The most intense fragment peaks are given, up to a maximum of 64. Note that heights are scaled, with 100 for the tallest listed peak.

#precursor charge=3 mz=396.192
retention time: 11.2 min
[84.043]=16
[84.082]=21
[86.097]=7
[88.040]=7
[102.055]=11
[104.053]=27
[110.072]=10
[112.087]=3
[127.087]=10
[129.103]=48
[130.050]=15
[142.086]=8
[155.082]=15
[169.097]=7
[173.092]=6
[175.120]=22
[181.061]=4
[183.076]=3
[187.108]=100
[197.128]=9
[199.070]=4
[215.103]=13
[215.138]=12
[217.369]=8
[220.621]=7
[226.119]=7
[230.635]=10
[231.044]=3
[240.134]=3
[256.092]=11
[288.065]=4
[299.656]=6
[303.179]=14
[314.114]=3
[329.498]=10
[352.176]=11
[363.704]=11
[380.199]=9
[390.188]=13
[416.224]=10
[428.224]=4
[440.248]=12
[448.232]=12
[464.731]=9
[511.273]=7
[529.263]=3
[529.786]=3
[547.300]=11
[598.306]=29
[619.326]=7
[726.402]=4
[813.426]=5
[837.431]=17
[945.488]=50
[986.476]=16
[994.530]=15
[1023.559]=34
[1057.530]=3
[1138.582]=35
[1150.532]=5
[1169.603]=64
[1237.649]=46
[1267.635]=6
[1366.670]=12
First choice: EAMEKSAHQR, 0.99
Monoisotopic mass: 1185.5561 Da
Intensity explained: 29%
Bond coverage: 9 of 9
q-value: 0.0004
Measured neutral mass: 1185.554 Da
Stretches of unproven order: none
Fragment assignments: imm E-18 at 84.043; imm K-17 at 84.082; a1 at 102.055; imm M at 104.053; imm H at 110.072; imm R-17 at 112.087; a2 at 173.092; y1 at 175.120; b2-18 at 183.076; y3^2 at 220.621; y5^2 at 299.656; y2 at 303.179; b3-18 at 314.114; y8^3 at 329.498; y6^2 at 363.704; p-18^3 at 390.188; y7^2 at 428.224; y4 at 511.273; y9^2 at 529.263; y5 at 598.306; y6 at 726.402; y7-18 at 837.431; y8 at 986.476; y9 at 1057.530

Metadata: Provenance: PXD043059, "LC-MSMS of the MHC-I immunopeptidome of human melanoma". Sample organism: Homo sapiens. Recorded for this sample: extract: MHC class I immunoprecipitated peptides. The workflow contained no protease digestion step. Acquisition instrument: orbitrap.